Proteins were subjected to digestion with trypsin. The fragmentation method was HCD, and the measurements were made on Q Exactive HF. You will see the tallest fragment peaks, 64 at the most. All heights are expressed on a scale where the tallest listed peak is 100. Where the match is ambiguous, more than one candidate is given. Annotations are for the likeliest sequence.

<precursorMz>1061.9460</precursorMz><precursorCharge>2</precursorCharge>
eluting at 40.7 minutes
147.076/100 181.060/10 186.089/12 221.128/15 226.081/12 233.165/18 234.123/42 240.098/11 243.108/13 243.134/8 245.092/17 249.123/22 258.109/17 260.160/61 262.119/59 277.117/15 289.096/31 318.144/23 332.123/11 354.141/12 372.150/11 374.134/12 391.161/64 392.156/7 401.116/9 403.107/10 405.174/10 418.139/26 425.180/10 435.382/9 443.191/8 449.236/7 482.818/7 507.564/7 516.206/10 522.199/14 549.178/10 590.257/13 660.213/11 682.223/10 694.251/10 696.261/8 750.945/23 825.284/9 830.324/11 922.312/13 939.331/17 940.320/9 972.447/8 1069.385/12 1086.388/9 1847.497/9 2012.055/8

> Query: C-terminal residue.
That is glutamine (Q).

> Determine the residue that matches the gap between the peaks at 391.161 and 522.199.
Gap: 131.038 | Match: methionine (M) | Residue mass: 131.040

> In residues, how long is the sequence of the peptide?
Residues: 17.

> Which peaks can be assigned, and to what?
y1 = 147.076, b3 = 391.161, y2 = 260.160, b2 = 262.119, a2 = 234.123, internal C(+57.02)Q = 289.096, internal C(+57.02)QE = 418.139, internal TF = 249.123, b7 = 939.331, b2-17 = 245.092, internal QE = 258.109, internal FE = 277.117, internal TF-28 = 221.128, b4 = 522.199, internal QN = 243.108, b7-17 = 922.312, b3-17 = 374.134, internal EQN-18 = 354.141, internal NA = 186.089, b8-17 = 1069.385, internal QE-18 = 240.098, internal EQN = 372.150, b5 = 682.223, internal QEF = 405.174, internal EMC(+57.02)Q = 549.178, b8 = 1086.388, y2-17 = 243.134, internal EQNA = 443.191, internal STFL = 449.236

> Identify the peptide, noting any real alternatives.
NFEMC(+57.02)QEFEQNASTFLQ (99%)

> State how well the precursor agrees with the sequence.
The calculated m/z comes out at 1061.9459, for an error of +0.1 ppm.

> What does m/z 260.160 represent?
Identity of m/z 260.160: y2 - the last 2 residues (LQ), charge 1+.